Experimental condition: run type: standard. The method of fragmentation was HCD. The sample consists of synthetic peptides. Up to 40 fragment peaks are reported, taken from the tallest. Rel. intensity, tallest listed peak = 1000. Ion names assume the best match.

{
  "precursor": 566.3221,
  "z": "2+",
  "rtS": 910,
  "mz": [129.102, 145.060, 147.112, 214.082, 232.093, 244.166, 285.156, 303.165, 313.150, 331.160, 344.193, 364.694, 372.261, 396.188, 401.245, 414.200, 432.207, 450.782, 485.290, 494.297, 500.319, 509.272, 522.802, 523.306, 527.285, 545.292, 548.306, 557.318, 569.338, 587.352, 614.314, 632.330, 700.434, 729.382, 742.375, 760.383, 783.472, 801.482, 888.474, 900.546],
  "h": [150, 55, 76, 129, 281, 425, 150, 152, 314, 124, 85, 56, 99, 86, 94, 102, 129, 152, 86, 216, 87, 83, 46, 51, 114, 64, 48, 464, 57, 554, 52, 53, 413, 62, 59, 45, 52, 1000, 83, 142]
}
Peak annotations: 129.10 is y1-18, 145.06 is b2, 147.11 is y1, 214.08 is b3-18, 232.09 is b3, 244.17 is y2, 303.17 is a4, 313.15 is b4-18, 331.16 is b4, 344.19 is SQK internal, 372.26 is y3, 401.25 is y7(2+), 414.20 is b5-18, 432.21 is b5, 450.78 is y8(2+), 485.29 is y9-18(2+), 494.30 is y9(2+), 500.32 is y4, 522.80 is y10(2+), 523.31 is y10(2+) 13C, 527.29 is b6-18, 545.29 is b6, 557.32 is prec-18(2+), 569.34 is y5-18, 587.35 is y5, 614.31 is b7-18, 632.33 is b7, 700.43 is y6, 742.38 is b8-18, 760.38 is b8, 783.47 is y7-18, 801.48 is y7, 888.47 is b9, 900.55 is y8
Candidate: SGSVTLSQKPK (0.99)
Formula: C48H86N14O17
Calculated monoisotopic mass: 1130.6295 Da
Precursor mass error: +0.1 ppm
Intensity explained: 93%
Backbone bonds with an ion: 10 of 10
Measured neutral mass: 1130.630 Da